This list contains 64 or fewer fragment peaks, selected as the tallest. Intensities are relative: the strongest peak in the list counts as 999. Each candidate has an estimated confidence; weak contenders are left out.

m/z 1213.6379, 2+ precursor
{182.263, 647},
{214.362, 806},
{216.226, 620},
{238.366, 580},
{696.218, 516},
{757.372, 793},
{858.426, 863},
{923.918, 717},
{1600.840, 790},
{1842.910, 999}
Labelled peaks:
  757.372 y6
  858.426 y7
  1600.840 y14
  1842.910 y17
Leading candidate: KENVLANGPAFTNLVTPENLER (confidence 60%)
Precursor neutral mass: 2425.261 Da

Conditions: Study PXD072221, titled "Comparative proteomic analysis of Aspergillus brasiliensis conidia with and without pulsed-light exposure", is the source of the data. Origin (species): Aspergillus brasiliensis CBS 101740. Sample conditions: strain: CBS 101740; material: conidia; treatment: untreated control; dose: 0 J/cm2. Digestion enzyme: trypsin. Instrument: Q Exactive HF.